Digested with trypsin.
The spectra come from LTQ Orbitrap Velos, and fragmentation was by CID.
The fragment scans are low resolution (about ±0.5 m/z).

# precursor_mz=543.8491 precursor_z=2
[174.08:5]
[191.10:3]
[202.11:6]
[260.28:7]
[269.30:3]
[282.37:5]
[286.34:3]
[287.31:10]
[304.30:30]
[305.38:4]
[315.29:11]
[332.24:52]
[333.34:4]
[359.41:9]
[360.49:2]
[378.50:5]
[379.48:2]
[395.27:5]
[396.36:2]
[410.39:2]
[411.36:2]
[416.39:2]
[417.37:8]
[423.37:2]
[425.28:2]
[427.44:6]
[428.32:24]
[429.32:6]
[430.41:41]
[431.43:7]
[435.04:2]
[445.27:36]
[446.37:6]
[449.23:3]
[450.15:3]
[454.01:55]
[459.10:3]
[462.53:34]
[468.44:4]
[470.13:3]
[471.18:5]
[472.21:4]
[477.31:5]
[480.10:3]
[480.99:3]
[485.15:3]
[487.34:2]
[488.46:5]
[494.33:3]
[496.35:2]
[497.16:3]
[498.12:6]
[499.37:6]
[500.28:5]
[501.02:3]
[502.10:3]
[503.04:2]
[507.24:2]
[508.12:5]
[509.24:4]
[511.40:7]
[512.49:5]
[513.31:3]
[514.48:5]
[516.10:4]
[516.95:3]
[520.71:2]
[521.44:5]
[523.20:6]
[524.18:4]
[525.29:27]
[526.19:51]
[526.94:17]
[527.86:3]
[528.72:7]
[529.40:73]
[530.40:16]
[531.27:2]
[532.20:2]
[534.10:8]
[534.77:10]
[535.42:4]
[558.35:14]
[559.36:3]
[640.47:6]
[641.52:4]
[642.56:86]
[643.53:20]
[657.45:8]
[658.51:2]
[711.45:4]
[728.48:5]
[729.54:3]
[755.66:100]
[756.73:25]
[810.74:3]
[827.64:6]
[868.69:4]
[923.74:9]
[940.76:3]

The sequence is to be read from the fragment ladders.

The precursor ion at m/z 543.8491 carries charge 2+, so its neutral mass is 1085.684 Da.

Beginning at water plus a proton (19.018), read the y ions from the C-terminus:
y2 260.28: +241.26 = a gap (could be K/Q + L/I, in either order)
y3 359.41: +99.13 = V
y4 430.41: +71.00 = A
y5 529.40: +98.99 = V
y6 642.56: +113.16 = L/I
y7 755.66: +113.10 = L/I
y8 868.69: +113.03 = L/I
End of the y ladder to MH+: 218.00 = a gap (could be A + F, or A + M(+15.99), or M + S, in either order)

b ions in order from the N-terminus, measured from a proton (1.007):
b(n) 332.24: +331.23 = a gap of unknown composition
b(n) 445.27: +113.03 = L/I
b(n) 558.35: +113.08 = L/I
b(n) 657.45: +99.10 = V
b(n) 728.48: +71.03 = A
b(n) 827.64: +99.16 = V
From: last b ion; to: whole peptide (MH+ - H2O); difference: 241.04 = a gap (could be K/Q + L/I, in either order)

What the steps support is [218.00]LLLVAV[241.26]; they leave the rest open. Mass does not tell L from I, so L stands for either.

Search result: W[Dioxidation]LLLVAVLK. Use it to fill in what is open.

Gap 218.00 -> W[Dioxidation] (218.069)
Gap 241.26 -> LK (241.179)
Calculated mass 1085.685 Da; observed 1085.684 Da.

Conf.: 0.90
Matched peaks: {"y(2)": 260.28, "a(2)": 304.30, "b(2)": 332.24, "y(3)": 359.41, "y(3) 13C": 360.49, "a(3)": 417.37, "b(3)-NH3": 428.32, "b(3)-NH3 13C": 429.32, "y(4)": 430.41, "y(4) 13C": 431.43, "b(3)": 445.27, "b(3) 13C": 446.37, "y(5)": 529.40, "y(5) 13C": 530.40, "precursor-H2O^2": 534.77, "b(4)": 558.35, "b(4) 13C": 559.36, "y(6)": 642.56, "y(6) 13C": 643.53, "b(5)": 657.45, "b(5) 13C": 658.51, "b(6)": 728.48, "y(7)": 755.66, "y(7) 13C": 756.73, "b(7)": 827.64, "y(8)": 868.69}